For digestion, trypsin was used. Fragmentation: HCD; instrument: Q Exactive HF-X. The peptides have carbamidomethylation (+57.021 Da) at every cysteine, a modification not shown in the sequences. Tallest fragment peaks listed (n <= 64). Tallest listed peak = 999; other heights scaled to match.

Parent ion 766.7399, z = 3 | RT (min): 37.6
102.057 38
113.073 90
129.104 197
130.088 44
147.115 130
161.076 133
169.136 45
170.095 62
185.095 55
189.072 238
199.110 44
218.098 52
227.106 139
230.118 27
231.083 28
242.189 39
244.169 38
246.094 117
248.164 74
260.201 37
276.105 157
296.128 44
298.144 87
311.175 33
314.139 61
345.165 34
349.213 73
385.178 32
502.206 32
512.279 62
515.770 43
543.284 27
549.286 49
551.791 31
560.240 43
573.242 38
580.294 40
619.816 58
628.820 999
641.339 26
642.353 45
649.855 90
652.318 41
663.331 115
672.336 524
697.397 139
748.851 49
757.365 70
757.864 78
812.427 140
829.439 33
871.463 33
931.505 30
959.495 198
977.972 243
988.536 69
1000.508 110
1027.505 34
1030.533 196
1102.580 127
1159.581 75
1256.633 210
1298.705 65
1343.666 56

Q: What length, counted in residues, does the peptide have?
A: Its length is 21 residues.

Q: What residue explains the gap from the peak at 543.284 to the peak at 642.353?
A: The peaks are 99.069 apart, matching valine (V) with residue mass 99.068.

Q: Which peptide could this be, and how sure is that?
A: LKDGEVTQEPVNGSNGYHIIK
Posterior probability: 99%

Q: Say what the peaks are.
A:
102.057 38 Imm-E
113.073 90 ?
129.104 197 y1-H2O
130.088 44 y1-NH3
147.115 130 y1
161.076 133 ?
169.136 45 ?
170.095 62 ?
185.095 55 ?
189.072 238 ?
199.110 44 b4-NH3^2
218.098 52 ?
227.106 139 ?
230.118 27 ?
231.083 28 ?
242.189 39 b2
244.169 38 ?
246.094 117 ?
248.164 74 ?
260.201 37 y2
276.105 157 ?
296.128 44 ?
298.144 87 ?
311.175 33 ?
314.139 61 ?
345.165 34 ?
349.213 73 ?
385.178 32 ?
502.206 32 ?
512.279 62 ?
515.770 43 ?
543.284 27 b5
549.286 49 b10^2
551.791 31 y10^2
560.240 43 ?
573.242 38 ?
580.294 40 ?
619.816 58 ?
628.820 999 ?
641.339 26 y12-NH3^2
642.353 45 b6
649.855 90 y12^2
652.318 41 ?
663.331 115 ?
672.336 524 ?
697.397 139 ?
748.851 49 ?
757.365 70 ?
757.864 78 ?
812.427 140 ?
829.439 33 ?
871.463 33 b8
931.505 30 y8
959.495 198 ?
977.972 243 ?
988.536 69 y9
1000.508 110 b9
1027.505 34 ?
1030.533 196 ?
1102.580 127 y10
1159.581 75 ?
1256.633 210 ?
1298.705 65 y12
1343.666 56 ?
Probable second peptide in the scan: GMSPEAFDGKYTTK [z=2] - 189.072 is b2, 248.164 is y2, 276.105 is b3, 349.213 is y3, 502.206 is b5, 512.279 is y4, 573.242 is b6, 697.397 is y6, 812.427 is y7, 959.495 is y8, 1030.533 is y9, 1159.581 is y10, 1256.633 is y11, 1343.666 is y12